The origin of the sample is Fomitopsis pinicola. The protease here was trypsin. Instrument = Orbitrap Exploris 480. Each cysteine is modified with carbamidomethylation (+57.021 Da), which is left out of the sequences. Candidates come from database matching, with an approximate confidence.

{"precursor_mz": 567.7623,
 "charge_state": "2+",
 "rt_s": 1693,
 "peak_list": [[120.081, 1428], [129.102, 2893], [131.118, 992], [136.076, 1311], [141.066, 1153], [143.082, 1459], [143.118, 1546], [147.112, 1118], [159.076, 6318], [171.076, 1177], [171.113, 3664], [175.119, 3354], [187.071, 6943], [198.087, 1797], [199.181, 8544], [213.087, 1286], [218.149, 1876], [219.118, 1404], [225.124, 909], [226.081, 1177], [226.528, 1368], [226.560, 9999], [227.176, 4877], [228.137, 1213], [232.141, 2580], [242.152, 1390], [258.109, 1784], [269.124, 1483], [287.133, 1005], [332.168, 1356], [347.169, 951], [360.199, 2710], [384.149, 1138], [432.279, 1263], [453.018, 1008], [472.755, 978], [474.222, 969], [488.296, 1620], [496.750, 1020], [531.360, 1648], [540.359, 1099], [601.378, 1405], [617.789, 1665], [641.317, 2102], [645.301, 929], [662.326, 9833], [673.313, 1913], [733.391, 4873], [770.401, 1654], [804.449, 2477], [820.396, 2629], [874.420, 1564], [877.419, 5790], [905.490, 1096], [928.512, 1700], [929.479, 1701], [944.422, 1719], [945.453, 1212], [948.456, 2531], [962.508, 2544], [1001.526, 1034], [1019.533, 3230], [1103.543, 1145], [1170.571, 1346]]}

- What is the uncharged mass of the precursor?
  The calculation (m/z − 1.00728) × 2 returns 1133.510 Da.

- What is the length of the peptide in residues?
  It contains 12 residues.

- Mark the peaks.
  imm(F) at 120.081, a2 at 159.076, y1 at 175.119, b2 at 187.071, b3 at 258.109, int(AAGS) at 287.133, y3 at 347.169, b5-H2O at 384.149, y6-NH3 at 645.301, y6 at 662.326, y8 at 820.396, y9 at 877.419, y10 at 948.456

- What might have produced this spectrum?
  DAAGSAPAFGDR (99%)
Apparently also in the isolation window: LGGTASDVTIAK (2+, m/z 566.81): y1 at 147.112, b2 at 171.113, y2 at 218.149, y4 at 432.279, y8 at 804.449, y9 at 905.490, y11 at 1019.533